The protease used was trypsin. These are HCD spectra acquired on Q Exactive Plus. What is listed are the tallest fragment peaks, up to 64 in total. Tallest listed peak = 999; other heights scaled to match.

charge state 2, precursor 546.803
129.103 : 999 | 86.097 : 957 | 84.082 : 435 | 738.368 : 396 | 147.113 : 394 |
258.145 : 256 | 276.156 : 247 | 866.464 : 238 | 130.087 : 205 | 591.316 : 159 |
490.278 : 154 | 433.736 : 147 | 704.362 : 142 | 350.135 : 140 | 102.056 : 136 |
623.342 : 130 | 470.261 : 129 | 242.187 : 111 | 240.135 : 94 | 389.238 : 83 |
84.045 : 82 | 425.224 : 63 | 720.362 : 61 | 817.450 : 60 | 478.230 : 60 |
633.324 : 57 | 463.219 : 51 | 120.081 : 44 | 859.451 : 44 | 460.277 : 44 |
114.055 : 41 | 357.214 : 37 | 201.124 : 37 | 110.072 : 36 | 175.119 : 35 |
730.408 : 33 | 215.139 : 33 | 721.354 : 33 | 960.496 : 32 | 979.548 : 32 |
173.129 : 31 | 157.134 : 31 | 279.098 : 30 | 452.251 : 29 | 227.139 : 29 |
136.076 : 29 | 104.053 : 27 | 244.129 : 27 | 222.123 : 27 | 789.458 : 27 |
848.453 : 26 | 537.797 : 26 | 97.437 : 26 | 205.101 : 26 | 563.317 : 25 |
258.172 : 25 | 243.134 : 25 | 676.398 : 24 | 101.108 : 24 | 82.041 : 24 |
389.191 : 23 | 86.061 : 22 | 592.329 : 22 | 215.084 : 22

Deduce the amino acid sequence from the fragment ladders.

Precursor (2+) at m/z 546.803: neutral mass 1091.591 Da.

We read the y series from the C-terminus, starting from water plus a proton (19.018):
y1 147.113: +128.095 = K
y2 276.156: +129.043 = E
y3 389.238: +113.082 = L/I
y4 460.277: +71.039 = A
y5 623.342: +163.065 = Y
y6 738.368: +115.026 = D
y7 866.464: +128.096 = K
y8 979.548: +113.084 = L/I
Going from the last y ion to the whole peptide (MH+): 113.05 = A with the terminal +42.01

The b-ion series, read from the N-terminus, with a start of 1.007 (one proton):
b1 114.055: +113.048 = A with the terminal +42.01
b2 227.139: +113.084 = L/I
b4 470.261: +243.122 = a mass that would fit D + K, or R + S
b5 633.324: +163.063 = Y
b6 704.362: +71.038 = A
b7 817.450: +113.088 = L/I
(MH+ - H2O) less the final b ion: 257.14 = a mass that would fit E + K, or R + T

[Acetyl]-ALKDYAIEK matches; calculated mass 1091.586 Da. Note that the steps do not separate L from I.

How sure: high, 99%
Peaks accounted for: 147.113: y1, 276.156: y2, 389.238: y3, 460.277: y4, 623.342: y5, 738.368: y6, 866.464: y7, 433.736: y7++, 979.548: y8, 490.278: y8++, 114.055: b1, 227.139: b2, 470.261: b4, 633.324: b5, 704.362: b6, 817.450: b7, 129.103: y1-H2O, 130.087: y1-NH3, 258.145: y2-H2O, 720.362: y6-H2O, 848.453: y7-H2O, 425.224: y7-NH3++, 452.251: b4-H2O, 86.061: a1, 537.797: precursor-H2O++, 215.139: int(IE-CO), 242.187: int(LK), 243.134: int(IE), 244.129: int(KD), 279.098: int(DY), 350.135: int(DYA), 357.214: int(LKD), 463.219: int(DYAI), 478.230: int(KDYA), 84.045: immonium E-H2O, 84.082: immonium K-NH3, 86.097: immonium L/I, 101.108: immonium K, 102.056: immonium E, 136.076: immonium Y